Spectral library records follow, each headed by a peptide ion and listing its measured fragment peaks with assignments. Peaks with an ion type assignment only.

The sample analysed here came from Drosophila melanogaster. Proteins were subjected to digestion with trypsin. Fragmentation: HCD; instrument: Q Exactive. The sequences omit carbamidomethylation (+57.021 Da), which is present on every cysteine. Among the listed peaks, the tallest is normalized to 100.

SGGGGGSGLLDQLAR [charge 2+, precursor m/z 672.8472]
115.051 21 GG internal
127.050 24 b2-H2O
145.061 51 b2
175.119 72 y1
184.072 27 b3-H2O
202.082 33 b3
241.094 24 b4-H2O
246.156 33 y2
355.134 30 b6-H2O
357.175 23 LDQ internal
487.296 100 y4
602.326 78 y5
715.412 74 y6
885.511 52 y8
972.533 48 y9
1029.576 25 y10
Confidence in the match: high, 99%

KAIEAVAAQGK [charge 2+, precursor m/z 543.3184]
101.072 7 imm. Q
101.107 7 a1
129.102 100 y1-H2O
130.086 19 y1-NH3
147.112 44 y1
183.112 8 b2-NH3
186.122 9 y2-H2O
200.138 9 b2
204.133 16 y2
242.149 5 AVA internal
257.125 5 AQG internal
282.144 6 EAV-H2O internal
295.210 8 b3-H2O
300.155 6 EAV internal
314.174 17 y7-NH3++
315.166 13 y3-NH3
332.190 7 y3
385.205 6 AIEA internal
403.228 12 y4
474.266 12 y5
573.334 7 y6
644.370 8 y7
683.408 5 b7
773.412 7 y8
Confidence in the match: high, 99%

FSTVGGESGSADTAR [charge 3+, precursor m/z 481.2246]
102.055 16 imm. E
115.050 8 GG internal
117.066 9 SG-CO internal
120.081 100 imm. F
127.050 13 SG-H2O internal
129.102 30 VG-CO internal
131.082 8 SA-CO internal
145.061 11 SG internal
157.097 8 VG internal
158.092 12 y1-NH3
159.077 7 SA internal
173.093 7 TA internal
175.119 34 y1
187.071 12 GE internal
207.112 16 a2
214.119 6 VGG internal
217.099 7 b2-H2O
229.129 8 y2-NH3
235.108 11 b2
244.092 8 GGE internal
246.154 7 y2
318.144 18 b3-H2O
347.203 47 y3
444.220 7 y4-H2O
445.207 6 y4-NH3
462.231 45 y4
533.269 29 y5
620.297 22 y6
677.320 24 y7
764.351 11 y8
Confidence in the match: high, 99%